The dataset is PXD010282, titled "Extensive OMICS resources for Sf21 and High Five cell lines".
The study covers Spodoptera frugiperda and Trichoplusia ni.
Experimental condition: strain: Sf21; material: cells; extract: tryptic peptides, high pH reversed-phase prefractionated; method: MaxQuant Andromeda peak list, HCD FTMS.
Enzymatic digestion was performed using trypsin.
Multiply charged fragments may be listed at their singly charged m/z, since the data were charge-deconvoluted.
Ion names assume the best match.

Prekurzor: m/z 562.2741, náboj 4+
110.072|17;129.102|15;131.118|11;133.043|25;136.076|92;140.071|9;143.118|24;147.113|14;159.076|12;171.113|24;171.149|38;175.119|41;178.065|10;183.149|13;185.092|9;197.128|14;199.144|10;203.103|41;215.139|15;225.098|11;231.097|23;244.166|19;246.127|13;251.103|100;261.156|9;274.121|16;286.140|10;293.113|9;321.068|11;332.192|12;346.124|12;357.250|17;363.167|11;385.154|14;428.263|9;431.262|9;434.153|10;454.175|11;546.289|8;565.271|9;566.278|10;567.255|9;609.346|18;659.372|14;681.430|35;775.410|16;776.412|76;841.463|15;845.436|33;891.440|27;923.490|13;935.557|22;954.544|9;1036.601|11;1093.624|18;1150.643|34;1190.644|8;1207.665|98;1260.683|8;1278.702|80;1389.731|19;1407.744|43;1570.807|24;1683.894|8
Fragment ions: 110.07: imm. H, 133.04: imm. C(cam), 136.08: imm. Y, 143.12: int GL-CO, 159.08: int GT, 171.11: int GL, 175.12: y1, 215.14: a2, 246.13: int IC[+57.0215]-CO, 274.12: int IC[+57.0215], 293.11: int YE, 321.07: int C[+57.0215]C[+57.0215], 385.15: b3-H2O, 428.26: int TGLR, 434.15: int IC[+57.0215]C[+57.0215], 609.35: y5, 935.56: y8, 1036.60: y9, 1093.62: y10, 1150.64: y11, 1190.64: y12-NH3, 1207.67: y12, 1260.68: y13-H2O, 1278.70: y13, 1389.73: y14-H2O, 1407.74: y14, 1570.81: y15, 1683.89: y16
Rank 1: EIC[+57.0215]C[+57.0215]LYEAGGGTGLRPHVTR - 0.99
Calculated monoisotopic mass: 2245.0732 Da; Precursor mass error: -2.6 ppm; Bonds covered: 11 of 19; Observed mass: 2245.067 Da; Residues the ladder does not order: E1-C4, G13-R15, P16-T19